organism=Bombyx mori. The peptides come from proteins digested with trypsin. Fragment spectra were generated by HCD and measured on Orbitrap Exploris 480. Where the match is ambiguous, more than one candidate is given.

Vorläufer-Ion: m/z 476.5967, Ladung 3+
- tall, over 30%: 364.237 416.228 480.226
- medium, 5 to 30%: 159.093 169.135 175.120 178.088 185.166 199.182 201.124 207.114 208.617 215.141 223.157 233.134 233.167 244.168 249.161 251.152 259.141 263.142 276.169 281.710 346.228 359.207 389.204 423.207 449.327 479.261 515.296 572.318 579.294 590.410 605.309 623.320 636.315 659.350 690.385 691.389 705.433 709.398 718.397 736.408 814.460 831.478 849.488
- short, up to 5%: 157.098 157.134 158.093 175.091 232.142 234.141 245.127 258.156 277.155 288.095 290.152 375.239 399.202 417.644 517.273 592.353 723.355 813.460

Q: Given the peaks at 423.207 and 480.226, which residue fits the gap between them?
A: The spacing of 57.019 matches glycine (G), whose residue mass is 57.021.

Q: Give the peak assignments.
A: y1 +R = 175.120 | y2 +T = 276.169 | y3 +M(ox) = 423.207 | y4 +G = 480.226 | y5 +V = 579.294 | y5++ = 290.152 | y6 +G = 636.315 | y7 +S = 723.355 | b3 +LLH = 364.237 | b5 +II = 590.410 | b6 +D = 705.433 | b8 +SG = 849.488 | y1-NH3 = 158.093 | y2-H2O = 258.156 | y2-NH3 = 259.141 | y3-CH4SO = 359.207 | y4-CH4SO = 416.228 | y5-CH4SO = 515.296 | y6-CH4SO = 572.318 | y7-CH4SO = 659.350 | b3-H2O = 346.228 | b8-H2O = 831.478 | a2 = 199.182 | internal-GV = 157.098 | internal-LH-CO = 223.157 | internal-LH = 251.152 | internal-HIID = 479.261

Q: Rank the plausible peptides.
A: LLHIIDSGVGM(ox)TR
How sure: 99%

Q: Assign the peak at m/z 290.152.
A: m/z 290.152 is labelled y5++, which refers to the last 5 residues (VGMTR), charge 2+.